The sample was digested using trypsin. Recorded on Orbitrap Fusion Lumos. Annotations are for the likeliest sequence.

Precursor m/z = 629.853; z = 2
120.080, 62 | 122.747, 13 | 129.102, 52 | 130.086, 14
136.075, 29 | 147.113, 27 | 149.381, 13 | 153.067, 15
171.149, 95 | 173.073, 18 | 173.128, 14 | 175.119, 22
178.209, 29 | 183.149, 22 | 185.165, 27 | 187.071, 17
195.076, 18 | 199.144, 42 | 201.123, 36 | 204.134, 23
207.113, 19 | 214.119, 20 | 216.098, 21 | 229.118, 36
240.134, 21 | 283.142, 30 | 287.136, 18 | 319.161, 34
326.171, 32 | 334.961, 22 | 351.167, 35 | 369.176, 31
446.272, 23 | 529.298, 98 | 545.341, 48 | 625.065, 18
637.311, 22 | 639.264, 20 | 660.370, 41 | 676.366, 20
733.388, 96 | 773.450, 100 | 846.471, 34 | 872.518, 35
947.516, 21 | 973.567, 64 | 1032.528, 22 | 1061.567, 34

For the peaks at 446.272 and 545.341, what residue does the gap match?
The spacing of 99.069 matches valine (V), whose residue mass is 99.068.

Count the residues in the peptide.
It has 12 residues.

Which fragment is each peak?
{"y(1) +R": 175.119, "y(4) +GIT": 446.272, "y(5) +V": 545.341, "y(6) +D": 660.370, "y(7) +I": 773.450, "y(8) +V": 872.518, "y(9) +T": 973.567, "b(2) +EG": 187.071, "b(4)-H2O": 369.176}

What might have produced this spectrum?
EGVTVIDVGITR, 99%
Apparently also in the isolation window: VVNTLGFPIDGK, 2+, precursor 630.35. Ions: y(1) 147.113, b(2) 199.144, y(2) 204.134, y(3) 319.161, y(5) 529.298, y(6) 676.366, y(7) 733.388, y(8) 846.471, y(9) 947.516, y(10) 1061.567